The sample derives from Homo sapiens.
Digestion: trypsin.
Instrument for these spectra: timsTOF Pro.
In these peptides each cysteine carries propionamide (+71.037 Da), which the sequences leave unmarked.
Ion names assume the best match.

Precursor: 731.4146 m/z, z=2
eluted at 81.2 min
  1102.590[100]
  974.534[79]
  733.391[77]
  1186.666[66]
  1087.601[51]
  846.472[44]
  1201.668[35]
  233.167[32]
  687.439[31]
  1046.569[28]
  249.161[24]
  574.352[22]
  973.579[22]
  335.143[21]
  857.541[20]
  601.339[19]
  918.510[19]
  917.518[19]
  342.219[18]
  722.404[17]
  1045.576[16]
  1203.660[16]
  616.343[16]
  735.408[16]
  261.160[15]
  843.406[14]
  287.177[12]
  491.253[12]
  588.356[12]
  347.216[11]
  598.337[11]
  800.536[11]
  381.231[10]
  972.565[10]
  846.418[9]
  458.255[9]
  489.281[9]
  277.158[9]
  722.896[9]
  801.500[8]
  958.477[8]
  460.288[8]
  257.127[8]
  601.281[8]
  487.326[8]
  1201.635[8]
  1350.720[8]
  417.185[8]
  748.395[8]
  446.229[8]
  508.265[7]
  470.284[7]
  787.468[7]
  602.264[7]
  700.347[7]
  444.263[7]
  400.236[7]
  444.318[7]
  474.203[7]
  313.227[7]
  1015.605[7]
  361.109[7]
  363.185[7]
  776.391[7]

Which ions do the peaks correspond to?
  733.391 y6
  846.472 y7
  917.518 y8
  974.534 y9
  1045.576 y10
  1102.590 y11
  1201.668 y12
  601.339 y12++
  261.160 b2
  616.343 b7
  342.219 b3-H2O
  470.284 b5-H2O
  598.337 b7-H2O
  233.167 a2
  722.404 prec-H2O++
  722.896 prec-NH3++
  257.127 int GAGA
  474.203 int IGCE

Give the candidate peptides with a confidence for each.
{"FLVGAGAIGCELLK": "99%"}

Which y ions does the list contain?
y6, y7, y8, y9, y10, y11 and y12.

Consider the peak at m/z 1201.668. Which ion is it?
The annotation at m/z 1201.668 is y12, which stands for the last 12 residues (VGAGAIGCELLK), charge 1+.

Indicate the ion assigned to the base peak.
m/z 1102.590 = y11; the last 11 residues (GAGAIGCELLK), charge 1+.

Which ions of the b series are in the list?
b2 and b7.